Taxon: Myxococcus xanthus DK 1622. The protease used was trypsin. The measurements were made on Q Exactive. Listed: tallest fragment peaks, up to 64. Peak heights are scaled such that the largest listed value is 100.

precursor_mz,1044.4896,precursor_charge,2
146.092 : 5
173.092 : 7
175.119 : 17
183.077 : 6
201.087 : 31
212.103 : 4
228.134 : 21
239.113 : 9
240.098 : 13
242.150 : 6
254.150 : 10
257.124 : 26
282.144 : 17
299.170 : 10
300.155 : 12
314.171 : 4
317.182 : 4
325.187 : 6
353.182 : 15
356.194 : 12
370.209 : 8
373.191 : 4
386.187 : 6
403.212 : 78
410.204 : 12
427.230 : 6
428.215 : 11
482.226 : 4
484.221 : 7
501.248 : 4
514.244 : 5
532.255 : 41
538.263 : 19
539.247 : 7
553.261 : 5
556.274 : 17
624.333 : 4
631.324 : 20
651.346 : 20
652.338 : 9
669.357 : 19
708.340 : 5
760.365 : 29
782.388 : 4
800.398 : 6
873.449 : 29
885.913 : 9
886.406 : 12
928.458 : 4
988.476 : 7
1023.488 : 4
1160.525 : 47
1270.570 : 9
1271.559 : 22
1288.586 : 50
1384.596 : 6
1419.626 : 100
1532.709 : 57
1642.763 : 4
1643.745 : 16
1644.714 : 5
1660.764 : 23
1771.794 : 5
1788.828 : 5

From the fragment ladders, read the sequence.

In neutral form, the 2+ precursor at m/z 1044.4896 has a mass of 2086.965 Da.

From the C-terminus, the y series, with water plus one proton (19.018) as its origin:
y1 175.119: +156.101 = R
y3 403.212: +228.093 = a gap (could be D + L/I, or E + V, or M + P, or N + N, in either order)
y4 532.255: +129.043 = E
y5 631.324: +99.069 = V
y6 760.365: +129.041 = E
y7 873.449: +113.084 = L/I
y8 988.476: +115.027 = D
y10 1160.525: +172.049 = a gap (could be D + G, in either order)
y11 1288.586: +128.061 = Q
y12 1419.626: +131.040 = M
y13 1532.709: +113.083 = L/I
y14 1660.764: +128.055 = Q
y15 1788.828: +128.064 = Q
Interval from the last y ion to the full peptide (MH+): 299.14 = a gap (could be L/I + W, in either order)

b ladder as read from the N-terminus, with a proton (1.007) as the base:
b2 201.087: +200.080 = a gap (could be A + E, in either order)
b3 300.155: +99.068 = V
b4 428.215: +128.060 = Q
b5 556.274: +128.059 = Q
b6 669.357: +113.083 = L/I
b7 800.398: +131.041 = M
b8 928.458: +128.060 = Q

That gives <200.080>VQQLMQ<172.049>DLEVE<228.093>R; these steps do not settle the rest. L is written for L/I.

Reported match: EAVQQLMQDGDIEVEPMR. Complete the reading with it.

EA weighs 200.080, for the gap of 200.080.
DG weighs 172.048, for the gap of 172.049.
PM weighs 228.093, for the gap of 228.093.
Peptide mass: 2086.966 Da (calculated).

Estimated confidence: almost certain
Fragment matches:
| m/z | ion |
|---|---|
| 175.12 | y1 |
| 403.21 | y3 |
| 532.26 | y4 |
| 631.32 | y5 |
| 760.37 | y6 |
| 873.45 | y7 |
| 988.48 | y8 |
| 1160.53 | y10 |
| 1288.59 | y11 |
| 1419.63 | y12 |
| 1532.71 | y13 |
| 1660.76 | y14 |
| 1788.83 | y15 |
| 201.09 | b2 |
| 300.16 | b3 |
| 428.22 | b4 |
| 556.27 | b5 |
| 669.36 | b6 |
| 800.40 | b7 |
| 928.46 | b8 |
| 386.19 | y3-NH3 |
| 514.24 | y4-H2O |
| 1270.57 | y11-H2O |
| 1271.56 | y11-NH3 |
| 1642.76 | y14-H2O |
| 1643.75 | y14-NH3 |
| 1771.79 | y15-NH3 |
| 885.91 | y15-H2O++ |
| 886.41 | y15-NH3++ |
| 183.08 | b2-H2O |
| 282.14 | b3-H2O |
| 410.20 | b4-H2O |
| 538.26 | b5-H2O |
| 539.25 | b5-NH3 |
| 651.35 | b6-H2O |
| 782.39 | b7-H2O |
| 173.09 | a2 |
| 228.13 | VQ internal |
| 242.15 | QL internal |
| 257.12 | QQ internal |
| 299.17 | AVQ internal |
| 356.19 | VQQ internal |
| 370.21 | QQL internal |
| 373.19 | QLM internal |
| 427.23 | AVQQ internal |
| 501.25 | QQLM internal |